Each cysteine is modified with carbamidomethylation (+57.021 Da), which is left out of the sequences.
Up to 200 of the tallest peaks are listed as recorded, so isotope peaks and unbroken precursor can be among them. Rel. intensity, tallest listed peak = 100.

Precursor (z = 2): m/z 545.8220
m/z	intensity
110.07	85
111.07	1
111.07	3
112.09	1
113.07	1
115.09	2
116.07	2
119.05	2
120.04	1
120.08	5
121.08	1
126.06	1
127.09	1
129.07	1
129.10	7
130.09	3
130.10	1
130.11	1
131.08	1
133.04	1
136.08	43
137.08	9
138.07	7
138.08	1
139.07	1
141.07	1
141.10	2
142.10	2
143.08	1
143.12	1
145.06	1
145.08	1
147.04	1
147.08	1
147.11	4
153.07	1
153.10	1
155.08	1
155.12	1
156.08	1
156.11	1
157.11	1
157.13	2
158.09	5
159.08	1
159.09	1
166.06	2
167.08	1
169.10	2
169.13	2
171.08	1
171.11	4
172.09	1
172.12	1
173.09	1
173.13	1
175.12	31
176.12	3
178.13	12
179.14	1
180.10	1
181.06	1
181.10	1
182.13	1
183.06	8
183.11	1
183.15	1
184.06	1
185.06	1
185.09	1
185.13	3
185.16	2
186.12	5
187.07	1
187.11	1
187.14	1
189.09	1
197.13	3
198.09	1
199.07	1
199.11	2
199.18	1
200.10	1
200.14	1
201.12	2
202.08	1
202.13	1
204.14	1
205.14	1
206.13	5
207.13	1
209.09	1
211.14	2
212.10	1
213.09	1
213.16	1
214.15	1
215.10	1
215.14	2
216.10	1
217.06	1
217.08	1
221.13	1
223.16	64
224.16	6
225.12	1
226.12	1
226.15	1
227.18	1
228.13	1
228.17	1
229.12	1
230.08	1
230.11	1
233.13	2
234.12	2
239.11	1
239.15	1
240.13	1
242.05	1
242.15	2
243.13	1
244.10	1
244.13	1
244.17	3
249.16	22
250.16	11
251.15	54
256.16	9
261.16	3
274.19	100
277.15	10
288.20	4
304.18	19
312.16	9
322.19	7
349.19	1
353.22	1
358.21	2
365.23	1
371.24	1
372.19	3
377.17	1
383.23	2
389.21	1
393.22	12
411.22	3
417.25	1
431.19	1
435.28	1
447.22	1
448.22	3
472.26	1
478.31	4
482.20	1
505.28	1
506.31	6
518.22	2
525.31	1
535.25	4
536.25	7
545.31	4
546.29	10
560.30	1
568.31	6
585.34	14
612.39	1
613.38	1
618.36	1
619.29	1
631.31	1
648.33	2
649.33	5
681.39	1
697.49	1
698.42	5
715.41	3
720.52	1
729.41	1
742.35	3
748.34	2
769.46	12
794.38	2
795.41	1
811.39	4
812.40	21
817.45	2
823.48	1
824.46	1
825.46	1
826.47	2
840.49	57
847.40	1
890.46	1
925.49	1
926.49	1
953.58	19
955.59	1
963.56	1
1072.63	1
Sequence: HLAALPVDVR
Match probability: 0.99
Other candidates: none found
Theoretical neutral mass: 1089.6295 Da; Precursor mass error: -0.0 ppm; Bond coverage: 8 of 9; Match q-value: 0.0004; Observed mass: 1089.629 Da
What each peak is:
y_1: 175.12
y_2: 274.19
y_3: 389.21
y_5: 585.34
y_6: 698.42
y_7: 769.46
y_8: 840.49
y_9: 953.58
b_2: 251.15
b_3: 322.19
b_4: 393.22
b_5: 506.31
b_8: 817.45
y_1-H2O: 157.11
y_1-NH3: 158.09
y_3-NH3: 372.19
y_5-NH3: 568.31
y_6-NH3: 681.39
b_3-H2O: 304.18
a_2: 223.16
a_4: 365.23
a_5: 478.31
int AA-CO: 115.09
int AA: 143.08
int LA-CO: 157.13
int PV-CO: 169.13
int LP-CO: 183.15
int LA: 185.13
int VD-CO: 187.11
int PV: 197.13
int LP: 211.14
int VD: 215.10
int PVD: 312.16
int AALP: 353.22
int PVDV: 411.22
imm(H): 110.07
imm(R-NH3): 112.09
imm(H) M+1: 111.07
y_1-NH3 M+1: 159.09
y_1 M+1: 176.12
a_2 M+1: 224.16

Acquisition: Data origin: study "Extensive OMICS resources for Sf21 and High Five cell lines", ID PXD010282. Species listed for the study: Spodoptera frugiperda and Trichoplusia ni. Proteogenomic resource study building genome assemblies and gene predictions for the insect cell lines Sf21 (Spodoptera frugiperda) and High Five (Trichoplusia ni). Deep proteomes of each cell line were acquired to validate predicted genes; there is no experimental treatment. Conditions of this sample: strain: Sf21; material: cells; extract: tryptic peptides, high pH reversed-phase prefractionated; method: MaxQuant Andromeda peak list, HCD FTMS. Proteins were digested with trypsin. Note that fragments of known charge are reported as if singly charged.